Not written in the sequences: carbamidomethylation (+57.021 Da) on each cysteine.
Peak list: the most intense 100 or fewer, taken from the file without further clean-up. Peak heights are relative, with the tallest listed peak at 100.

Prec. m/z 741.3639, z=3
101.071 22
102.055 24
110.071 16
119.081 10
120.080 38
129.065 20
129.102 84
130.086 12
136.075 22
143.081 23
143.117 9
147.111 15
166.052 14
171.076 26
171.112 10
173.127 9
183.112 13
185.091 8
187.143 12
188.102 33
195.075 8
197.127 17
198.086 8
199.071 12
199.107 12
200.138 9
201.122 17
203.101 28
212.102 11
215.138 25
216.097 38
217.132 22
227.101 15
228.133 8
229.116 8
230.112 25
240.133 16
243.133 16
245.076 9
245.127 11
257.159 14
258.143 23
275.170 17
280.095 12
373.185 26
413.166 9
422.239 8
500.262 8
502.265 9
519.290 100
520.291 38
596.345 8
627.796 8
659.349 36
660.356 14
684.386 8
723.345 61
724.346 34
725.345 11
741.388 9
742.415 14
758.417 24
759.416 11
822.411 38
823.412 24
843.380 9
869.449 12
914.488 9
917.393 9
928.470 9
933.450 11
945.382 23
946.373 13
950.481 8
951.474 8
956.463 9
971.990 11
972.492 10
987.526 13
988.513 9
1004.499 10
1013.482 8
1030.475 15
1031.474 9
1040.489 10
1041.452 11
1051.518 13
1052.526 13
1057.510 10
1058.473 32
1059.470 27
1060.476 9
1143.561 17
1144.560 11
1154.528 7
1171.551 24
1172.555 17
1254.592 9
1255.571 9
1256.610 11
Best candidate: NTDEEARELLTQVGM(ox)PFQK
ID confidence: confident
PTMs: oxidation on M15; Chemical formula: C94H152N26O34S; Theoretical neutral mass: 2221.0685 Da; Mass error: +0.6 ppm; Share of listed intensity explained: 62%; Bond coverage: 11 of 18; From protein: Large ribosomal subunit protein uL5 (rplE, P12877); Location: 161-179; Observed mass: 2221.070 Da; Order not shown by the fragments: N1-T2, D3-E8, G14-M15
Fragment matches: 519.290 [y4] | 129.102 [y1-H2O] | 723.345 [y6] | 120.080 [imm(F)] | 520.291 [y4 13C] | 216.097 [b2] | 822.411 [y7] | 659.349 [y6-CH4SO] | 724.346 [y6 13C] | 188.102 [a2] | 1058.473 [b9] | 1059.470 [b9 13C] | 373.185 [internal-PFQ] | 102.055 [imm(E)] | 823.412 [y7 13C] | 758.417 [y7-CH4SO] | 1171.551 [b10] | 945.382 [b8] | 258.143 [y2-NH3] | 101.071 [imm(Q)] | 1143.561 [a10] | 275.170 [y2] | 1172.555 [b10 13C] | 1030.475 [a9] | 147.111 [y1] | 660.356 [y6-CH4SO 13C] | 257.159 [y2-H2O] | 987.526 [y9-CH4SO] | 1051.518 [y9] | 1052.526 [y9 13C] | 199.071 [b2-NH3] | 130.086 [y1-NH3] | 1041.452 [b9-NH3] | 759.416 [y7-CH4SO 13C] | 1144.560 [a10 13C] | 933.450 [y8-NH3] | 725.345 [y6 13C2] | 1255.571 [b11-NH3] | 1060.476 [b9 13C2] | 843.380 [b15-H2O^2] | 1254.592 [b11-H2O] | 917.393 [a8] | 1031.474 [a9 13C] | 502.265 [y4-NH3] | 198.086 [b2-H2O] | 627.796 [b11-H2O^2] | 422.239 [y3] | 950.481 [y8] | 1154.528 [b10-NH3]

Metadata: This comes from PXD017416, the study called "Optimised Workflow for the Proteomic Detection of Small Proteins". In terms of species, the sample is from Bacillus subtilis subsp. subtilis str. 168. Protein digestion was performed with trypsin. Fragment ions were generated by HCD.